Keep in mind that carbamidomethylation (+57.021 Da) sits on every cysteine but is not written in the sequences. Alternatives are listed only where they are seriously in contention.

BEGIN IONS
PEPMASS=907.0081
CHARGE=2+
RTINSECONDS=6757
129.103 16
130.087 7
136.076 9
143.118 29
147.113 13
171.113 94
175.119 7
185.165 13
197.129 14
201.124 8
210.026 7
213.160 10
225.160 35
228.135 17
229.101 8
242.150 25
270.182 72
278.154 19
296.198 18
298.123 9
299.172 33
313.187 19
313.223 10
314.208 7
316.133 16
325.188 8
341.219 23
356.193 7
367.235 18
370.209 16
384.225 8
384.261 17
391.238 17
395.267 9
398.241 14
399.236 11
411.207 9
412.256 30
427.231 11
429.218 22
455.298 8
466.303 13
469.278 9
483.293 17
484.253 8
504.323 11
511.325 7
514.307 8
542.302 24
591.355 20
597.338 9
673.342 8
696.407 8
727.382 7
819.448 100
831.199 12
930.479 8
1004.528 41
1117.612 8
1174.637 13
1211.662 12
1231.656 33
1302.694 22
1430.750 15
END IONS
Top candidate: VAVLGAAGGIGQPMSLLMK, probability 0.99
PTMs: none
Molecular formula: C80H141N21O22S2
Theoretical neutral mass: 1812.0001 Da
Precursor mass error: +0.8 ppm
Share of listed intensity explained: 71%
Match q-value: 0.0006
Order not shown by the fragments: V1-A2, G5-A6, G11-Q12, P13-M14
Peak labels:
mz,ion
129.103,y1-H2O
130.087,y1-NH3
143.118,a2
147.113,y1
171.113,b2
185.165,VL-CO internal
201.124,SL internal
213.160,VL internal
228.135,GGI internal
229.101,PM internal
242.150,LGA internal
270.182,b3
278.154,y2
296.198,SLL-H2O internal
298.123,PMS-H2O internal
299.172,IGQ internal
313.187,LGAA internal
314.208,SLL internal
316.133,PMS internal
341.219,AVLG internal
356.193,GIGQ internal
391.238,y3
429.218,PMSL internal
504.323,y4
511.325,b6
542.302,PMSLL internal
591.355,y5
673.342,PMSLLM internal
696.407,b9
819.448,y7
930.479,y8-NH3
1004.528,y9
1117.612,y10
1174.637,y11
1231.656,y12
1302.694,y13
1430.750,y15

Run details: Cleaved with trypsin. Mass spectrometer: Q Exactive. Fragmentation method: HCD.